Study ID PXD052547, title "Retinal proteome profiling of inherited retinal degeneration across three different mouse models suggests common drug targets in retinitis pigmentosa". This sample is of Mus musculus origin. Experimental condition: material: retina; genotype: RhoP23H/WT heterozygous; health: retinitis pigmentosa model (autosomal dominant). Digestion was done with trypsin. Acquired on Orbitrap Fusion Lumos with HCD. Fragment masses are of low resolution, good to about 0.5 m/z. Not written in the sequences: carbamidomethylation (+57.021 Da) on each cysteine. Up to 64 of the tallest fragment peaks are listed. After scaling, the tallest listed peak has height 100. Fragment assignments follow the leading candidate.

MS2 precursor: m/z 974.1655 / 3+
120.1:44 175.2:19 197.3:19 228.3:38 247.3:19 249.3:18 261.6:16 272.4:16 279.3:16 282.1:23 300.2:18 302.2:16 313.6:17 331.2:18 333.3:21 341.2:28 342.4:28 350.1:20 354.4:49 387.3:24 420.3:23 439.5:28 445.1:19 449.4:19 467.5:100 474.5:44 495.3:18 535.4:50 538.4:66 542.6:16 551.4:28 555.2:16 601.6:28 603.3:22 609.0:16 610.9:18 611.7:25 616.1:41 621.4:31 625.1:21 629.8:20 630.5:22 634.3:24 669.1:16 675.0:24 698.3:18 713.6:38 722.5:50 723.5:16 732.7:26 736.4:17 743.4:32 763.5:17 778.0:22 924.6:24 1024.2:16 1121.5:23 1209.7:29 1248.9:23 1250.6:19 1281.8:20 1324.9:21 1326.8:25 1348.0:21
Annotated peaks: 175.2 -> y1 +R; 387.3 -> y3 +VI; 474.5 -> y4 +S; 621.4 -> y5 +F; 722.5 -> y6 +T; 924.6 -> y8 +SD; 1209.7 -> y11 +GEV; 713.6 -> y13²⁺ +TD; 551.4 -> b11²⁺; 625.1 -> b12²⁺ +F; 778.0 -> y14-H2O²⁺; 228.3 -> b3-H2O; 341.2 -> b4-H2O; 331.2 -> a4; 120.1 -> F immonium; 723.5 -> y6+i
Putative IDs:
* ASSIPGHPLQLFVFTDGEVSDTFSVIR picked at isotope +1 (65%)
* ASSIPGHPLQ(+0.98)LFVFTDGEVSDTFSVIR (15%)
Measured neutral mass: 2919.475 Da (M+1 peak)